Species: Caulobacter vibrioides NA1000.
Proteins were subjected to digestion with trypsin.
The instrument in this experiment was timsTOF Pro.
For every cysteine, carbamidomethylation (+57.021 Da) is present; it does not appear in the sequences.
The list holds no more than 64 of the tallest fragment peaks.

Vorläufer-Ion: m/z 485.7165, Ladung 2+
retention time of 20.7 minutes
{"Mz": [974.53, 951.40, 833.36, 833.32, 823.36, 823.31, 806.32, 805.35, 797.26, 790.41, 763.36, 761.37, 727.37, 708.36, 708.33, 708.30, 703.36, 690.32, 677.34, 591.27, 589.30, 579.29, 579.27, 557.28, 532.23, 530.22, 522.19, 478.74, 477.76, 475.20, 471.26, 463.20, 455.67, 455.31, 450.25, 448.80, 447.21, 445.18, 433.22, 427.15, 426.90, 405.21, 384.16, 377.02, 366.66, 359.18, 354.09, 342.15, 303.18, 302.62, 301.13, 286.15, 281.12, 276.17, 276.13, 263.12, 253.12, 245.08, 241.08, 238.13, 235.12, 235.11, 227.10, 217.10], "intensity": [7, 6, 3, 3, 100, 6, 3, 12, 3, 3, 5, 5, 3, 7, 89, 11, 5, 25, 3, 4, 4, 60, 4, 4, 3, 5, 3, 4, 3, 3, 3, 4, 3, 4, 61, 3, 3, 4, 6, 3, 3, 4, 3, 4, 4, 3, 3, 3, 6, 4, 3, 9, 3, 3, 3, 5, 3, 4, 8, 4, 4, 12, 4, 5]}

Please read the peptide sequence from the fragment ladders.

The precursor's neutral mass is 969.418 Da, given m/z 485.7165 and charge 2+.

Reading from the C-terminal end, the y series starts at water plus a proton (19.018):
y2 303.18: +284.16 = perhaps Q + R (order unknown)
y3 450.25: +147.07 = F
y4 579.29: +129.04 = E
y5 708.33: +129.04 = E
y6 823.36: +115.03 = D
From the final y ion to the full peptide (MH+): 147.07 = F

Result: FDEEF<gap 284.16>, incomplete where a mass is shown.

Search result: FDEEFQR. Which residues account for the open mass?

Gap 284.16 -> QR (284.160)
Total: 969.419 Da calculated, 969.418 Da from the precursor.

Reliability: confident
Fragment ions: 235.11: a2, 245.08: internal DE, 286.15: y2-17, 303.18: y2, 433.22: y3-17, 450.25: y3, 579.29: y4, 690.32: y5-18, 708.33: y5, 805.35: y6-18, 806.32: y6-17, 823.36: y6